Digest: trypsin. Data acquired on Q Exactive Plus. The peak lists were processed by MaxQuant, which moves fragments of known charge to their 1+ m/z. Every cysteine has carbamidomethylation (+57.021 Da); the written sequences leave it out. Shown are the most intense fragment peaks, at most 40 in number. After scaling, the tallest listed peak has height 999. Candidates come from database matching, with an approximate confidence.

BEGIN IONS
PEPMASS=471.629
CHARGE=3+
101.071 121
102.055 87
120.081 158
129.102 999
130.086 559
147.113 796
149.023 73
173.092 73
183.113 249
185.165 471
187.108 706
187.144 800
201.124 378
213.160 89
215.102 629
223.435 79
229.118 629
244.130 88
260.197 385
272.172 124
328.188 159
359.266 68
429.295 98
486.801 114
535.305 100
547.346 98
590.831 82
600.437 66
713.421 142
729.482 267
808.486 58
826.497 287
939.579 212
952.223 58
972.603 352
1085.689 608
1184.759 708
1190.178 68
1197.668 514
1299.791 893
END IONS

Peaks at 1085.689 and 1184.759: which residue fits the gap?
Spacing 99.070 -> valine (V), residue mass 99.068.

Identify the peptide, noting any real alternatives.
IDVIDKEKLVLK, probability 99%

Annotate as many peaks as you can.
y1 +K 147.113, y2 +L 260.197, y3 +V 359.266, y5 +KL 600.437, y6 +E 729.482, y7++ +K 429.295, y8 +D 972.603, y8++ 486.801, y9 +I 1085.689, y10 +V 1184.759, y11 +D 1299.791, b2 +ID 229.118, b3 +V 328.188, y1-H2O 129.102, y1-NH3 130.086, a2 201.124, internal VI-CO 185.165, internal DV-CO 187.108, internal VI 213.160, internal DV 215.102, internal DK 244.130, imm(E) 102.055